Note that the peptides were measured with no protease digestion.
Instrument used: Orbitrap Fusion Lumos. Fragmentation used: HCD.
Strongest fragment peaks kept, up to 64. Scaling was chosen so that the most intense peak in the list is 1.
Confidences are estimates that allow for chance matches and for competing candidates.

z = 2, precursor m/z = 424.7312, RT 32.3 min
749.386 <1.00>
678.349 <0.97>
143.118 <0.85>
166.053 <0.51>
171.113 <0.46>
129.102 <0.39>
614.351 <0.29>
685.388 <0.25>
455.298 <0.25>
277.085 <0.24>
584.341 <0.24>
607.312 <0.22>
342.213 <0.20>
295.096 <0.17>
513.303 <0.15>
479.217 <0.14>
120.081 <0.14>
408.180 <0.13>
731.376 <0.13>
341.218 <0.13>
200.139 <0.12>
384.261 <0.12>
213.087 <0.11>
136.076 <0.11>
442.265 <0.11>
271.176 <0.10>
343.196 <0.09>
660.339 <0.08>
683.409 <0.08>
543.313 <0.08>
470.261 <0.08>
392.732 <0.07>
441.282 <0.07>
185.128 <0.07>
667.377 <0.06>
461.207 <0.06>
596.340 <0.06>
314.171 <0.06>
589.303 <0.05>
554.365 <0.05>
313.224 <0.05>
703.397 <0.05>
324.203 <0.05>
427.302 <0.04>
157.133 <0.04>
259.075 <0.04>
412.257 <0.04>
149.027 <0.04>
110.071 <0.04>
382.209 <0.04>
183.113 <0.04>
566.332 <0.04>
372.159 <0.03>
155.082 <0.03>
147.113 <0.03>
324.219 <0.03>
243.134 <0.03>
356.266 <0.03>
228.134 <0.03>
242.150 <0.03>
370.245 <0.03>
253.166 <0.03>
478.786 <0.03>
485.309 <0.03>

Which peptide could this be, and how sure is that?
VAAKALEM[+15.9949]
Chance of being right: 99%

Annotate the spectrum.
a2 (143.118) | int. AL-CO (157.133) | y1 (166.053) | b2 (171.113) | int. AL (185.128) | int. AK (200.139) | b3 (242.150) | int. LE (243.134) | int. AAK (271.176) | y2-H2O (277.085) | y2 (295.096) | int. KAL (313.224) | int. ALE (314.171) | int. AAKA (342.213) | b4 (370.245) | int. AKAL (384.261) | prec-CH4SO++ (392.732) | y3 (408.180) | b5 (441.282) | int. KALE (442.265) | y4-H2O (461.207) | y4 (479.217) | y5-CH4SO (543.313) | b6 (554.365) | y5-H2O (589.303) | y5 (607.312) | y6-CH4SO (614.351) | y6-H2O (660.339) | y6 (678.349) | b7 (683.409) | y7-CH4SO (685.388) | y7-H2O (731.376) | y7 (749.386)

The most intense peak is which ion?
m/z 749.386 represents y7, namely the last 7 residues (AAKALEM), charge 1+.

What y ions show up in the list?
y1, y2, y3, y4, y5, y6 and y7.

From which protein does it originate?
Formimidoyltransferase-cyclodeaminase (FTCD, O95954), residues 482 to 489.

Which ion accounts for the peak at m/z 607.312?
Peak at m/z 607.312, assigned y5: the last 5 residues (KALEM), charge 1+.